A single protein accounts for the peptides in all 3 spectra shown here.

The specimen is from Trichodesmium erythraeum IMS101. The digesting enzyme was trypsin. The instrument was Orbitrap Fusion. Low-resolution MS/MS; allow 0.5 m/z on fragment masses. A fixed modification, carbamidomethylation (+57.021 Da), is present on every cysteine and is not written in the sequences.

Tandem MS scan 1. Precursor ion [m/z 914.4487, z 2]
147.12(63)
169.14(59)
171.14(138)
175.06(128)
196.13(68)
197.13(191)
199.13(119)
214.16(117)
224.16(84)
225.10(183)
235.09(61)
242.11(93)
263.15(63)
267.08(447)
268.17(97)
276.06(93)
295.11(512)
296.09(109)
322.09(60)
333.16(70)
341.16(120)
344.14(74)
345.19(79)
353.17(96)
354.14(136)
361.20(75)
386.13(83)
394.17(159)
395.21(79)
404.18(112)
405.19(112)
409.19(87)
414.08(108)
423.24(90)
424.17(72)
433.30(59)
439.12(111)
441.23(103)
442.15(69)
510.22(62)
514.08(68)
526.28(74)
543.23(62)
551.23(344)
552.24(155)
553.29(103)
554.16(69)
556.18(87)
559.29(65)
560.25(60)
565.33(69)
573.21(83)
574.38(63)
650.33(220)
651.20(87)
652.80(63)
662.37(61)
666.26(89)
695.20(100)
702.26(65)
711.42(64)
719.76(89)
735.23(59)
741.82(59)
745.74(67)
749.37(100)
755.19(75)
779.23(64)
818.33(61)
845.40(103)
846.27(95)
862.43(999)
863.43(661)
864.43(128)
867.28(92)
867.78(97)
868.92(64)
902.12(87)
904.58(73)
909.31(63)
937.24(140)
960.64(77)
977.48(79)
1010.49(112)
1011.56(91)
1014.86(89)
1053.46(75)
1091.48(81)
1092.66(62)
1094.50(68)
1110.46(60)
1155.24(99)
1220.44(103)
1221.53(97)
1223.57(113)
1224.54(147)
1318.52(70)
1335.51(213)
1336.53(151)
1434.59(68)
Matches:
#1 QLESFGGVCTVVFAGEK | 99%
Annotation: 147.12 y1; 214.16 a2; 224.16 b2-18; 225.10 b2-17; 242.11 b2; 276.06 y2; 333.16 y3; 353.17 b3-18; 354.14 b3-17; 386.13 y4-18; 404.18 y4; 441.23 b4-17; 551.23 y5; 552.24 y5 iso1; 650.33 y6; 651.20 y6 iso1; 662.37 b6; 702.26 b7-17; 749.37 y7; 818.33 b8; 1010.49 y9; 1011.56 y9 iso1; 1091.48 y10-18; 1092.66 y10-18 iso1; 1223.57 y12

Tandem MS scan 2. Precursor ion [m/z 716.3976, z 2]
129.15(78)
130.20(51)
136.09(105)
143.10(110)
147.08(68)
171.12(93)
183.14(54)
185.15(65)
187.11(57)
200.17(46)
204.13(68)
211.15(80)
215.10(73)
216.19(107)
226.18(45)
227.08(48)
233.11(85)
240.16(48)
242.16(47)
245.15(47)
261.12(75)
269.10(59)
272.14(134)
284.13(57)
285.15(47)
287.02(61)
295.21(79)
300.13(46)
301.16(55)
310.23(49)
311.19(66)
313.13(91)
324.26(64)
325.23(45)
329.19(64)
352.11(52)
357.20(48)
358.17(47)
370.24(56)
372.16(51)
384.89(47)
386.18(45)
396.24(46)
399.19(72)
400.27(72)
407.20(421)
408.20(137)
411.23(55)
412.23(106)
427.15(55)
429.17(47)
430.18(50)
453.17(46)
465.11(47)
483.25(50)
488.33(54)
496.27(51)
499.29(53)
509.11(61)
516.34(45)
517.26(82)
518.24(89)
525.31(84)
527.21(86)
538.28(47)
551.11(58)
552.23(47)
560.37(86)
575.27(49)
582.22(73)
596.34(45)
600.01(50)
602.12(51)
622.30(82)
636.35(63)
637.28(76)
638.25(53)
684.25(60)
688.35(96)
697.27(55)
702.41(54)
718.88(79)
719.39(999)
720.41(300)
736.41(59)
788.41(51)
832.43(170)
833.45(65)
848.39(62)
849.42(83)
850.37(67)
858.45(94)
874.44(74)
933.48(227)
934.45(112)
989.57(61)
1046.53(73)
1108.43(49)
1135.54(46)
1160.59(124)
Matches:
#1 VATGGLTIPSQPYK | 99%
Annotation: 136.09 imm Y; 143.10 a2; 147.08 y1; 171.12 b2; 272.14 b3; 301.16 a4; 310.23 y2; 311.19 b4-18; 329.19 b4; 386.18 b5; 407.20 y3; 408.20 y3 iso1; 499.29 b6; 517.26 y4-18; 518.24 y4-17; 582.22 b7-18; 622.30 y5; 719.39 y6; 720.41 y6 iso1; 832.43 y7; 833.45 y7 iso1; 933.48 y8; 934.45 y8 iso1; 1046.53 y9; 1160.59 y11

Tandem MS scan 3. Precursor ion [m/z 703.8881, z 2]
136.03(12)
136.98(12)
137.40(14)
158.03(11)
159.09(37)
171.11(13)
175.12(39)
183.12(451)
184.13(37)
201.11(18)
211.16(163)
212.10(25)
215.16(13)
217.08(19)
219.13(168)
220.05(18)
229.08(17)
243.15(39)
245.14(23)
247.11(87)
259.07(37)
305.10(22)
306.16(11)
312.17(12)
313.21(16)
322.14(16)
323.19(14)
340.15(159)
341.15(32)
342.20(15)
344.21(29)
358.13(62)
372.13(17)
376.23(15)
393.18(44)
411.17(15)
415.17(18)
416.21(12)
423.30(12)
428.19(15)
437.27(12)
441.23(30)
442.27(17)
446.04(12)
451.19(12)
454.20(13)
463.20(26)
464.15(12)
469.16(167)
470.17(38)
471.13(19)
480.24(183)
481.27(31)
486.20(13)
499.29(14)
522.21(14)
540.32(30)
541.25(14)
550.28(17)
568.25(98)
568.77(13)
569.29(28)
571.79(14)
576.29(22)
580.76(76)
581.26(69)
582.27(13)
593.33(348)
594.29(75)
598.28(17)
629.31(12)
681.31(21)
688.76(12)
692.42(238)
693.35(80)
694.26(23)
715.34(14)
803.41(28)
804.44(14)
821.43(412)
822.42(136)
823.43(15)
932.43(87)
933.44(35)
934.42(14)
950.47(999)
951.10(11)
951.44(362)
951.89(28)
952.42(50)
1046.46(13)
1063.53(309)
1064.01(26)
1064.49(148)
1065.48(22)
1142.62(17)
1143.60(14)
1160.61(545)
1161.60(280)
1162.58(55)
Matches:
#1 VFPIEEVISAFR | 99%
Annotation: 175.12 y1; 219.13 a2; 247.11 b2; 305.10 y2-17; 344.21 b3; 393.18 y3; 463.20 y4-17; 480.24 y4; 481.27 y4 iso1; 568.25 b5-18; 576.29 y5-17; 580.76 y10^2; 593.33 y5; 594.29 y5 iso1; 692.42 y6; 693.35 y6 iso1; 803.41 y7-18; 821.43 y7; 822.42 y7 iso1; 932.43 y8-18; 950.47 y8; 1063.53 y9; 1160.61 y10; 1161.60 y10 iso1

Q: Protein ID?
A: Beta-ketoacyl synthase (Tery_3819, Q10Y11).